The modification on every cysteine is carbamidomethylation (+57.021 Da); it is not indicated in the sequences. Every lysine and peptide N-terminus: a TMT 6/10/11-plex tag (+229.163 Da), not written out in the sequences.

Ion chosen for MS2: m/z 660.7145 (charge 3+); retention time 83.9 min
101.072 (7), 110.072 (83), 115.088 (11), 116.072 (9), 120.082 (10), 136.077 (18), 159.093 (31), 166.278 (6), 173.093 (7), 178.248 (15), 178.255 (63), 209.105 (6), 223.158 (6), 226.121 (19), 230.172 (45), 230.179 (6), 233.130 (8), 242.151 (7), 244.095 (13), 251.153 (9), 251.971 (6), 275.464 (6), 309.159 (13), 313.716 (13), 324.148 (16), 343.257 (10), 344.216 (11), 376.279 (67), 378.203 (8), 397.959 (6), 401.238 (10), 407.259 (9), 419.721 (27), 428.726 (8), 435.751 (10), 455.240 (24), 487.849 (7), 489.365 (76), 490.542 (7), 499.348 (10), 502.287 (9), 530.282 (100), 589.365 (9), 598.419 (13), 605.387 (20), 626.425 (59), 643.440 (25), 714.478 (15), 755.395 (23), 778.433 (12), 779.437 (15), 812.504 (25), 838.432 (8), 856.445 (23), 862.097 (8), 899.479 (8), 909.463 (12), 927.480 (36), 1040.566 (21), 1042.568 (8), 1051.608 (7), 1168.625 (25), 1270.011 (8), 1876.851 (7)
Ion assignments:
101.072  imm. Q
110.072  imm. H
159.093  imm. W
173.093  TA internal
223.158  HL-CO internal
226.121  PQ internal
230.172  tag ion
242.151  LQ internal
251.153  HL internal
313.716  y3++
324.148  WH internal
344.216  b1
376.279  y1
401.238  b2
489.365  y2
502.287  a3
530.282  b3
626.425  y3
755.395  b5
812.504  y4
838.432  b6-H2O
856.445  b6
909.463  b7-H2O
927.480  b7
1040.566  b8
1168.625  b9
Peptide: NGEPQTALQWHLK [almost certain, 99%]
Modifications: only the fixed ones | Molecular formula: C84[13C]8H144N22[15N]2O24 | Monoisotopic mass: 1979.0994 Da | Mass error: +11.2 ppm | Share of listed intensity explained: 61% | Species: Desulfitobacterium hafniense | Order taken from the database: P4-Q5

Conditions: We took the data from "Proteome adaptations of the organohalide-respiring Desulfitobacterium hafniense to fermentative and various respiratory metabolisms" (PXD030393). The sample originates from Desulfitobacterium hafniense DCB-2. Conditions of this sample: strain: DCB-2; material: cells; extract: OFF-Gel peptide fraction; fraction: 09. The peptides result from digestion with trypsin. MS instrument: Orbitrap Fusion Lumos | fragmentation: HCD.